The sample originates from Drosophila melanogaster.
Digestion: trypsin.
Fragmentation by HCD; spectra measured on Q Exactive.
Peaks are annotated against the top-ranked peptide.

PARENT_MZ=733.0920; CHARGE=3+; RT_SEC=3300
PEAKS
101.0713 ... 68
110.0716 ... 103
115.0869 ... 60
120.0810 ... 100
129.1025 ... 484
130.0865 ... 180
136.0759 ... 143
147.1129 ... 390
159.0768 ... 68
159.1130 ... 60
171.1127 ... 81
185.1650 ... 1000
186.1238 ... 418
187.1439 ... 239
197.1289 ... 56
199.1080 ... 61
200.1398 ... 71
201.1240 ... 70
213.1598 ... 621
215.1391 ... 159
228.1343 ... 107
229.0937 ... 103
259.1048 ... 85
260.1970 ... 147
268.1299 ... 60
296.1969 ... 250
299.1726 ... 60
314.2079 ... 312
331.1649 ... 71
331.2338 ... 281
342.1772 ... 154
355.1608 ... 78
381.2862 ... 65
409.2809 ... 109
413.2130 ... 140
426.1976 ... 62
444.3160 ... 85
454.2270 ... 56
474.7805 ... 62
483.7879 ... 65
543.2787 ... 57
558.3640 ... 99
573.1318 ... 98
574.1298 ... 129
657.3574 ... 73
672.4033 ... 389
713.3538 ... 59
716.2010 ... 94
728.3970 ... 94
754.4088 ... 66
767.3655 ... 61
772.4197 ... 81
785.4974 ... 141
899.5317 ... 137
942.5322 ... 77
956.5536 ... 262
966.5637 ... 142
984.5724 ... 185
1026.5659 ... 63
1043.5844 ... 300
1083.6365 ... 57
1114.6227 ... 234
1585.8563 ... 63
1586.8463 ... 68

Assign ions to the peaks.
147.11 = y1 | 260.20 = y2 | 331.23 = y3 | 444.32 = y4 | 558.36 = y5 | 672.40 = y6 | 899.53 = y8 | 956.55 = y9 | 1043.58 = y10 | 1114.62 = y11 | 1585.86 = y16 | 942.53 = y19++ | 213.16 = b2 | 314.21 = b3 | 984.57 = b10 | 1083.64 = b11 | 129.10 = y1-H2O | 130.09 = y1-NH3 | 1026.57 = y10-NH3 | 296.20 = b3-H2O | 409.28 = b4-H2O | 966.56 = b10-H2O | 483.79 = b10-H2O++ | 185.17 = a2 | 159.08 = internal-AS | 171.11 = internal-IG | 186.12 = internal-GK | 187.14 = internal-LT-CO | 197.13 = internal-LT-H2O | 199.11 = internal-PT | 200.14 = internal-NI-CO | 215.14 = internal-LT | 228.13 = internal-NI | 229.09 = internal-NN | 259.10 = internal-SGN | 299.17 = internal-NIA | 342.18 = internal-NIN | 413.21 = internal-NNIA | 543.28 = internal-PTSSVA | 1586.85 = y16 iso1

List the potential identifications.
1. VLTIGKPTSSVASGNINNIAIK, near certain